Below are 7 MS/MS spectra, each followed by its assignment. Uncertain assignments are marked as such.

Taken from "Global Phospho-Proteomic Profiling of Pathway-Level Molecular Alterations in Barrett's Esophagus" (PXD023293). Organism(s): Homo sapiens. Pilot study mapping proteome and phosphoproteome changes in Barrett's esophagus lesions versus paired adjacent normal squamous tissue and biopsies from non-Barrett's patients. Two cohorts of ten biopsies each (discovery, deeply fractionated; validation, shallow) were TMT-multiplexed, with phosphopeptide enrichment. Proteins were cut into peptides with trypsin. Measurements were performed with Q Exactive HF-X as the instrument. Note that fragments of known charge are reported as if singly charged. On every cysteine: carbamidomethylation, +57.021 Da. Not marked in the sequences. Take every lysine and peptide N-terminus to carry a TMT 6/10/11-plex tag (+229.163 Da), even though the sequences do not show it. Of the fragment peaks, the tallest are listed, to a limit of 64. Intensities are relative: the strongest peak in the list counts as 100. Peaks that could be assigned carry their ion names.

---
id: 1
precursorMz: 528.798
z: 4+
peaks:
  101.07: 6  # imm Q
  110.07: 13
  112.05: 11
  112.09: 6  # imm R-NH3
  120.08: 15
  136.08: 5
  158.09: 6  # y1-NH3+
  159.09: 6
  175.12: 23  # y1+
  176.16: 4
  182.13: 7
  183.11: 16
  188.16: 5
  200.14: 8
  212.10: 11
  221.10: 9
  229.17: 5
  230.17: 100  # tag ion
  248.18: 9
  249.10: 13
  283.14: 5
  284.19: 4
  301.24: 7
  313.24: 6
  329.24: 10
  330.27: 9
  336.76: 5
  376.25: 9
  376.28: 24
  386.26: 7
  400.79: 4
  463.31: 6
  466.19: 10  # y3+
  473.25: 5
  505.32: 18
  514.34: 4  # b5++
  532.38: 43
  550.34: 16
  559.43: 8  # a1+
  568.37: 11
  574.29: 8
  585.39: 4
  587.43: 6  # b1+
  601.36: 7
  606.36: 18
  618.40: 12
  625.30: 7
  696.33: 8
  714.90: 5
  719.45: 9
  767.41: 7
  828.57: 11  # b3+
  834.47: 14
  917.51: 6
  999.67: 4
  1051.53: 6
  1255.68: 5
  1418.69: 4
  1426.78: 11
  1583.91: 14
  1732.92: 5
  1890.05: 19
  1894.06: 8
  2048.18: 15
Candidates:
1) KLQAQM[+15.9949]KDCMR 90%
Formula: C80[13C]12H161N22[15N]3O24S3; Protein: Myosin-9 (MYH9, P35579); Residues the ladder does not order: L2-Q3, A4-Q5, M6-D8, C9-M10

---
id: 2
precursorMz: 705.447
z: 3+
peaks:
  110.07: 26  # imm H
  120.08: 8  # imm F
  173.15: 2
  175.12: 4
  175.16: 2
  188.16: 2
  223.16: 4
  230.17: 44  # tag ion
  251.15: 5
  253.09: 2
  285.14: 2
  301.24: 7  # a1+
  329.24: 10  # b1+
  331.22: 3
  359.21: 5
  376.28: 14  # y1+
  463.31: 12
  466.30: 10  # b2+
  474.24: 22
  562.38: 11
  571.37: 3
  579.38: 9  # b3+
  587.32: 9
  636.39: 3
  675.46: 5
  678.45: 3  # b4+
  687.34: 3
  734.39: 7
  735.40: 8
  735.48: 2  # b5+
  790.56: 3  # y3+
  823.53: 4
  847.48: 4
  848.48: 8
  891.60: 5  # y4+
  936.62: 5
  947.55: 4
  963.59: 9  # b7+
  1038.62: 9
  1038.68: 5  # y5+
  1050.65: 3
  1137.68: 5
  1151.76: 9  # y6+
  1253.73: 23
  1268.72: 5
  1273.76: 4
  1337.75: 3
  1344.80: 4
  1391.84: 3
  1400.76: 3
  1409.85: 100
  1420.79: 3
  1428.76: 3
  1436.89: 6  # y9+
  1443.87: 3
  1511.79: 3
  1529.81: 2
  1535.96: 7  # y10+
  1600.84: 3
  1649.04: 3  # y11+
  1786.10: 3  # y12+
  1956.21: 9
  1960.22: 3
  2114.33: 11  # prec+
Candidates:
1) VHLVGIDIFTGKK 99%
Formula: C91[13C]12H171N20[15N]3O23; Residues the ladder does not order: I6-D7, G11-K12

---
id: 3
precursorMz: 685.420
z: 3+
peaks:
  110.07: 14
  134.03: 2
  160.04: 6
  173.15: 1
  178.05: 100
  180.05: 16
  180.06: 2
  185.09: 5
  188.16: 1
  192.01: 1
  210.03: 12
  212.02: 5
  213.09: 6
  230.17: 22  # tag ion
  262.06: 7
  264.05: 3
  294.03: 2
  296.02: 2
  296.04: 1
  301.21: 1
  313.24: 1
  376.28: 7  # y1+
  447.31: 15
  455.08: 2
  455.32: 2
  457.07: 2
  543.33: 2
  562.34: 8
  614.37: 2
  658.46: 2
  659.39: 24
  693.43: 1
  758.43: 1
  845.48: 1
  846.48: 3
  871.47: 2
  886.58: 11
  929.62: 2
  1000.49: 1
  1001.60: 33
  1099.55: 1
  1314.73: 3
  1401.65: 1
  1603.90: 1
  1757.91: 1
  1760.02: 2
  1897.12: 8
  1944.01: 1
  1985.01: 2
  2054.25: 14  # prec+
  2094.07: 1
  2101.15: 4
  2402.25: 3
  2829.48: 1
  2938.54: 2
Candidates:
1) TVGQLYKESLTK 60%

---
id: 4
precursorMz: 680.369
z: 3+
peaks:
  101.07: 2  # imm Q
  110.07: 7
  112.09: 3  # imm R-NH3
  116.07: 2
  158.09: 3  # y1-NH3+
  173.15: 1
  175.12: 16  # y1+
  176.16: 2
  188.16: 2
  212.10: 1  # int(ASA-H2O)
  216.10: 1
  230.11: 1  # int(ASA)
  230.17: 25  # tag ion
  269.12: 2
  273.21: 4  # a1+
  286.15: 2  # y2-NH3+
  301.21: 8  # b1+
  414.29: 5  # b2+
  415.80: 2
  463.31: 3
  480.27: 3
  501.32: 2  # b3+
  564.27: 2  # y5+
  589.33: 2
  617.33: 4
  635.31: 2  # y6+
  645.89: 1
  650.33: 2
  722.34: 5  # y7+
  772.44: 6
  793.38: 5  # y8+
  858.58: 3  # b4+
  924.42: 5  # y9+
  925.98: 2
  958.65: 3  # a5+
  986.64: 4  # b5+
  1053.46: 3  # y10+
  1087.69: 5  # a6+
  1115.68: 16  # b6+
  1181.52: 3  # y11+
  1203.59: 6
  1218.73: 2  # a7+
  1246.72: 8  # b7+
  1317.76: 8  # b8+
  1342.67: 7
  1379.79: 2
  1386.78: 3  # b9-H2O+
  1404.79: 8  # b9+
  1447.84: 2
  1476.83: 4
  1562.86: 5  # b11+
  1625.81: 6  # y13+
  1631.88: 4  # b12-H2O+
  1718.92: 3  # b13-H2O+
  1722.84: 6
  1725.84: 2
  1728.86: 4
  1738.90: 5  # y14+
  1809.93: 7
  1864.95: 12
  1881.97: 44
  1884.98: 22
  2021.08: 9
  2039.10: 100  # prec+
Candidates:
1) ALSKQEMASASSSQR 99%
Formula: C78[13C]8H149N23[15N]2O29S; Residues the ladder does not order: S12-Q14

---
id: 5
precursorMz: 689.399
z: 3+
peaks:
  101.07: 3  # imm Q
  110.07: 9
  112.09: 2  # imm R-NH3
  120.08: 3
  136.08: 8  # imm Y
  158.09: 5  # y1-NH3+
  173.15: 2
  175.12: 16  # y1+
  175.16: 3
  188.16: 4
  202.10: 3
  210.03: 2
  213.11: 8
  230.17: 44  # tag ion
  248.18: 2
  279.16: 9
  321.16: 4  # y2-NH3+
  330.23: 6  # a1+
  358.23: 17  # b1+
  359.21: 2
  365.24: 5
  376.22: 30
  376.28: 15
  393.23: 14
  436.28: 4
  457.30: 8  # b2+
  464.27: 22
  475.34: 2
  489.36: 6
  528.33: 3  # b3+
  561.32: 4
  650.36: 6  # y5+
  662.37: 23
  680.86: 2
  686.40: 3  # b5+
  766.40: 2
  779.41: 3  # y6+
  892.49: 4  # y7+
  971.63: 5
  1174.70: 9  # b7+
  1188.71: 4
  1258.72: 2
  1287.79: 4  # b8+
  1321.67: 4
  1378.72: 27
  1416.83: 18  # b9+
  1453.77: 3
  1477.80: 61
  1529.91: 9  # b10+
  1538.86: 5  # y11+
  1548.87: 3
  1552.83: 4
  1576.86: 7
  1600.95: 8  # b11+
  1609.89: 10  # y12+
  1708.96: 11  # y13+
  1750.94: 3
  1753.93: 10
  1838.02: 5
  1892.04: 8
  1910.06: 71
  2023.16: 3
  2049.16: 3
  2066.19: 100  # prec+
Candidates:
1) QVAGTMKLELAQYR 99%
Formula: C86[13C]8H158N22[15N]2O25S; Protein: ATP synthase F(1) complex subunit alpha, mitochondrial (ATP5F1A, P25705); Residues the ladder does not order: G4-T5, M6-K7, Q12-Y13

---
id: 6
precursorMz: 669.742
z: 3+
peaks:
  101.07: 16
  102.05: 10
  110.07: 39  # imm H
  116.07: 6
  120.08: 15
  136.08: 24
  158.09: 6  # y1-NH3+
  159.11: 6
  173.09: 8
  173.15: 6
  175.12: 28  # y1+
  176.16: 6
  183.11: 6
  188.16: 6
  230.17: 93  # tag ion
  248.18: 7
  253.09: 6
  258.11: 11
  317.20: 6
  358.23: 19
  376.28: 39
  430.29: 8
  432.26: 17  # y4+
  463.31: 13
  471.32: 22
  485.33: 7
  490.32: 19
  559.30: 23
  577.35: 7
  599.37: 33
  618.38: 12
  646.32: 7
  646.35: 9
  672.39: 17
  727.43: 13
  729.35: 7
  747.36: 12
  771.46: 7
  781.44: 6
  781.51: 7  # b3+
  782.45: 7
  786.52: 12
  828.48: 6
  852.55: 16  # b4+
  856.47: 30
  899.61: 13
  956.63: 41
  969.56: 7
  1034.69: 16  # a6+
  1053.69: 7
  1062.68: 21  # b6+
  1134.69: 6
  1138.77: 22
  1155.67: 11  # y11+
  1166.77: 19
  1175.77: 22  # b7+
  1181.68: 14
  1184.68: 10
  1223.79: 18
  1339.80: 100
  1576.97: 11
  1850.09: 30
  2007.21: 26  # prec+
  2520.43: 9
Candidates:
1) HGKAPILIATDVASR 90%
Formula: C84[13C]8H157N23[15N]2O24; Protein: Probable ATP-dependent RNA helicase DDX5 (DDX5, P17844); Residues the ladder does not order: H1-K3, P5-I6, I8-D11, V12-S14

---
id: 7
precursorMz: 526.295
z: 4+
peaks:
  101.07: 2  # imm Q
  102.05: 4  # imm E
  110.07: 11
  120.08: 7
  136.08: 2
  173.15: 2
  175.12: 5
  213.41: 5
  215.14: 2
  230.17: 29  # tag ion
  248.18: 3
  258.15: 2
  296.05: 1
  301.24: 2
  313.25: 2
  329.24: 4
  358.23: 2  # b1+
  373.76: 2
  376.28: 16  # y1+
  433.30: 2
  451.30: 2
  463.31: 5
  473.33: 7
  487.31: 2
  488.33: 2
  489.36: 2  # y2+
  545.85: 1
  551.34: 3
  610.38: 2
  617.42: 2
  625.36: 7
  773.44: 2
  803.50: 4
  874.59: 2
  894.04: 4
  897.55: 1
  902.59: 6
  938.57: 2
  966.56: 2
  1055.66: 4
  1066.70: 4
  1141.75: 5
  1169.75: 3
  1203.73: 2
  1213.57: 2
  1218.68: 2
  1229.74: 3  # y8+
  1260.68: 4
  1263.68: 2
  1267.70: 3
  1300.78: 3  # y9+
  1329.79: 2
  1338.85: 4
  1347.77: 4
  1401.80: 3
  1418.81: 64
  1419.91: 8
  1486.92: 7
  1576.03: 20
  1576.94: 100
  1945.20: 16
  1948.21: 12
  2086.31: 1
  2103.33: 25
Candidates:
1) QSNNEANLREEVLK 90%
Formula: C83[13C]8H154N24[15N]2O30; Protein: Programmed cell death 6-interacting protein (PDCD6IP, Q8WUM4); Residues the ladder does not order: S2-E5, N7-V12